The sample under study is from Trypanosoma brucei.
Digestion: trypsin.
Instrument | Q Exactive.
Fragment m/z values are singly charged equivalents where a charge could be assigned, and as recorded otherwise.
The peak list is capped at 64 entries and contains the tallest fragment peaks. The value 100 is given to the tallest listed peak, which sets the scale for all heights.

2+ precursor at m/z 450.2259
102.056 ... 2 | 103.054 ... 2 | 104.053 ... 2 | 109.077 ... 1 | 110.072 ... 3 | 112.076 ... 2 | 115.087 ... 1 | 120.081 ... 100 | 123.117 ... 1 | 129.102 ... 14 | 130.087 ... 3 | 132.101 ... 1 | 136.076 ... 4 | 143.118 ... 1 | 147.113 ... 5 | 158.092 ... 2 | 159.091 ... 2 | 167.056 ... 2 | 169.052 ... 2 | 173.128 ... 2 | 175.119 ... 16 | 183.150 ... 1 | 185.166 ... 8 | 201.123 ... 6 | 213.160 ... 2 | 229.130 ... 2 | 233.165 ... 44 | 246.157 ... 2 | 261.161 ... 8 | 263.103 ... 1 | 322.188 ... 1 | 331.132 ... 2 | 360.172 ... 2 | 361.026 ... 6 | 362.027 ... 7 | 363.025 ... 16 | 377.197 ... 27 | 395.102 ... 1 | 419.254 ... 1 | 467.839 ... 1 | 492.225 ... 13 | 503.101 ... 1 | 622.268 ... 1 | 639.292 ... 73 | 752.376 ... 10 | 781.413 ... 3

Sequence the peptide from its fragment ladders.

Given a precursor m/z of 450.2259 and a charge of 2+, the neutral mass equals 898.437 Da.

y series, reading in from the C-terminus, initial value water plus a proton (19.018):
y1 175.119: +156.101 = R
y2 246.157: +71.038 = A
y3 377.197: +131.040 = M
y4 492.225: +115.028 = D
y5 639.292: +147.067 = F
y6 752.376: +113.084 = L/I
From the last y ion up to MH+: 147.07 = F

It matches FLFDMAR, which is 898.437 Da by calculation. The steps do not tell L from I, so the letters chosen there are not shown by the ladders.

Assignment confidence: 0.99
Peaks accounted for: imm. M (104.053), imm. F (120.081), y1-NH3 (158.092), y1 (175.119), y2-NH3 (229.130), a2 (233.165), y2 (246.157), b2 (261.161), int. FD (263.103), y3-NH3 (360.172), y3 (377.197), y4 (492.225), y5-NH3 (622.268), y5 (639.292), y6 (752.376)